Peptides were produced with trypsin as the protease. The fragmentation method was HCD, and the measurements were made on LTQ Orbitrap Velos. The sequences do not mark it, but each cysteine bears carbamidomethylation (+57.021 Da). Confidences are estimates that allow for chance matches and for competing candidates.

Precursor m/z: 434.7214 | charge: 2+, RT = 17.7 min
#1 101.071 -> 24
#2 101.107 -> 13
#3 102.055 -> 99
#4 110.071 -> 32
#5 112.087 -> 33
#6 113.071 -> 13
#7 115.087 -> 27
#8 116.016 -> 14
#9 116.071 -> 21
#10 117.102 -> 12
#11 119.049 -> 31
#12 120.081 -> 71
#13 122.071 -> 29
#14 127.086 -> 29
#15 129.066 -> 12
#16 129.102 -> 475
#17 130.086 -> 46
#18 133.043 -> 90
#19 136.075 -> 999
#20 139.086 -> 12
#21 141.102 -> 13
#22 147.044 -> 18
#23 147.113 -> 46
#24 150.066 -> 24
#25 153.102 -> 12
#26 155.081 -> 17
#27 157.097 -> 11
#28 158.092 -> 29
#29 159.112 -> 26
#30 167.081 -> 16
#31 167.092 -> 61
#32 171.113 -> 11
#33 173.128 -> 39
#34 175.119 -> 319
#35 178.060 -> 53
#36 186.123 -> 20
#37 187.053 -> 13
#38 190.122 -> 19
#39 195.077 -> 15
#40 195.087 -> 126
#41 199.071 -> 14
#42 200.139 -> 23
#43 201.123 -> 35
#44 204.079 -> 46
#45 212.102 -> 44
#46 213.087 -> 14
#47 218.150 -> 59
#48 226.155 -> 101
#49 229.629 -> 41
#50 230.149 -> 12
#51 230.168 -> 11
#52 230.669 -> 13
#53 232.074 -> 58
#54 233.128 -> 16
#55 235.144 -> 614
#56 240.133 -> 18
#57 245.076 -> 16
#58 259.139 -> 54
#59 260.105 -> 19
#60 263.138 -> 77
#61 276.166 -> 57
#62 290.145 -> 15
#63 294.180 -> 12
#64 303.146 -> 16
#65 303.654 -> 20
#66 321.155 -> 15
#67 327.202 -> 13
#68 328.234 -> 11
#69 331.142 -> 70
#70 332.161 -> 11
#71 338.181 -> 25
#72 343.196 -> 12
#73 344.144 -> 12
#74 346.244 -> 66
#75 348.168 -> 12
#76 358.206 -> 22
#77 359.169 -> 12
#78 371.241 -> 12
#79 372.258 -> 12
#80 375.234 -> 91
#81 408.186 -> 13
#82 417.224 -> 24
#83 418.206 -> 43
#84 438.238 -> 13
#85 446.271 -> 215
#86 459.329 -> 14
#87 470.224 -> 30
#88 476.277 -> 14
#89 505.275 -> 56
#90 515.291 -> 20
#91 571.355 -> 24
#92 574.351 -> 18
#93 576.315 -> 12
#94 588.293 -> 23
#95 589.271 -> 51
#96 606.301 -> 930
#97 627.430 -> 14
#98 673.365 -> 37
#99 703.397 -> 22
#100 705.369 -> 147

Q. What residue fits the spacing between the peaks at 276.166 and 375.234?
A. Delta = 99.068; match: valine (V) (residue mass 99.068).

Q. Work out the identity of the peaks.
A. 136.075 (Imm-Y), 606.301 (y5), 235.144 (a2), 175.119 (y1), 446.271 (y4), 705.369 (y6), 375.234 (y3), 133.043 (Imm-C(cam)), 263.138 (b2), 331.142 (int. VCA), 232.074 (int. CA), 276.166 (y2), 259.139 (y2-NH3), 589.271 (y5-NH3), 204.079 (int. CA-CO), 173.128 (int. VT-CO), 201.123 (int. VT), 112.087 (Imm-R-NH3), 158.092 (y1-NH3), 588.293 (y5-H2O), 358.206 (y3-NH3), 303.654 (y5²⁺), 260.105 (int. VC), 171.113 (int. AV)

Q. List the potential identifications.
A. YVCAVTR
Match probability: 99%

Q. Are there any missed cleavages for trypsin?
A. The peptide contains none.

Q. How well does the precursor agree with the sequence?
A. Calculation gives m/z 434.7209, hence an error of +1.1 ppm.

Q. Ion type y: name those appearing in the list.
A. y1, y2, y3, y4, y5 and y6.

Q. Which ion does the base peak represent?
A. At m/z 136.075 the ion is Imm-Y, which denotes the immonium ion of tyrosine.